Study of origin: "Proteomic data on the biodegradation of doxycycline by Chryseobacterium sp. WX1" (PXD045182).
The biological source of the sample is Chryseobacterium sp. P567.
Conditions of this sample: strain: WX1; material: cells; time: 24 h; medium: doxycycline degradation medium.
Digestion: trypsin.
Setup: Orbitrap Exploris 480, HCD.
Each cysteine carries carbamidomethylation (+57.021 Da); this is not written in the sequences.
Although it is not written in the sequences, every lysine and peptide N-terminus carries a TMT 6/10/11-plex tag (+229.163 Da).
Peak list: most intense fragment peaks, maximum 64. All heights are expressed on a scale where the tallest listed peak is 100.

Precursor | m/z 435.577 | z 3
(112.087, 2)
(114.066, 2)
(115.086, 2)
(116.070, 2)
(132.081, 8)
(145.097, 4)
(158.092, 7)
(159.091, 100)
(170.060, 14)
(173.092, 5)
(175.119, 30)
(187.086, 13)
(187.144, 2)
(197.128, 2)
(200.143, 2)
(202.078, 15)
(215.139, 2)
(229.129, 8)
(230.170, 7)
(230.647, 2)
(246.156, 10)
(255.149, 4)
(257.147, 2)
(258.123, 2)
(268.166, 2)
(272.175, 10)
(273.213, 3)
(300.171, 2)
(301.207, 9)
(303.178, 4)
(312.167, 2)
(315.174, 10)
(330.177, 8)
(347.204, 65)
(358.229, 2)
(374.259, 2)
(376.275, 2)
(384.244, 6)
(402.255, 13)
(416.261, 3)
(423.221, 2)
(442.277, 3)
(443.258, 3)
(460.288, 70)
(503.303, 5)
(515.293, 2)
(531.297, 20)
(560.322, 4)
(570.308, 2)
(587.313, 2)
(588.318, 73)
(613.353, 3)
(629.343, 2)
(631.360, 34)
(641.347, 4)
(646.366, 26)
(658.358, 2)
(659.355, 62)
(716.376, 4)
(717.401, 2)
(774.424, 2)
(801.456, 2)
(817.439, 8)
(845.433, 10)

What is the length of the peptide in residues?
10 residues long.

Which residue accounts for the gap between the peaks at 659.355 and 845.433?
The step is 186.078; tryptophan (W) has residue mass 186.079 and matches it.

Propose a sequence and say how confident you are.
{"ATEGAWITAR": "99%"}

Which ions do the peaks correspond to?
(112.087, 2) [Imm-R-NH3]
(114.066, 2) [n/a]
(115.086, 2) [n/a]
(116.070, 2) [n/a]
(132.081, 8) [n/a]
(145.097, 4) [int. TA-CO]
(158.092, 7) [y1-NH3]
(159.091, 100) [Imm-W]
(170.060, 14) [n/a]
(173.092, 5) [int. TA]
(175.119, 30) [y1]
(187.086, 13) [n/a]
(187.144, 2) [int. IT-CO]
(197.128, 2) [int. IT-H2O]
(200.143, 2) [n/a]
(202.078, 15) [n/a]
(215.139, 2) [int. IT]
(229.129, 8) [y2-NH3]
(230.170, 7) [whole tag]
(230.647, 2) [y4^2]
(246.156, 10) [y2]
(255.149, 4) [n/a]
(257.147, 2) [n/a]
(258.123, 2) [int. AW]
(268.166, 2) [n/a]
(272.175, 10) [int. WI-CO]
(273.213, 3) [a1]
(300.171, 2) [int. WI]
(301.207, 9) [b1]
(303.178, 4) [n/a]
(312.167, 2) [n/a]
(315.174, 10) [y5-NH3^2]
(330.177, 8) [y3-NH3]
(347.204, 65) [y3]
(358.229, 2) [n/a]
(374.259, 2) [a2]
(376.275, 2) [n/a]
(384.244, 6) [b2-H2O]
(402.255, 13) [b2]
(416.261, 3) [n/a]
(423.221, 2) [n/a]
(442.277, 3) [y4-H2O]
(443.258, 3) [y4-NH3]
(460.288, 70) [y4]
(503.303, 5) [a3]
(515.293, 2) [n/a]
(531.297, 20) [b3]
(560.322, 4) [a4]
(570.308, 2) [b4-H2O]
(587.313, 2) [n/a]
(588.318, 73) [b4]
(613.353, 3) [n/a]
(629.343, 2) [y5-NH3]
(631.360, 34) [a5]
(641.347, 4) [b5-H2O]
(646.366, 26) [y5]
(658.358, 2) [n/a]
(659.355, 62) [b5]
(716.376, 4) [n/a]
(717.401, 2) [y6]
(774.424, 2) [y7]
(801.456, 2) [n/a]
(817.439, 8) [a6]
(845.433, 10) [b6]

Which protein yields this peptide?
Large ribosomal subunit protein uL16 (rplP, A0A1Z3W7F3, Chryseobacterium indologenes), residues 36 to 45 (not unique: other genes encoding it, 1).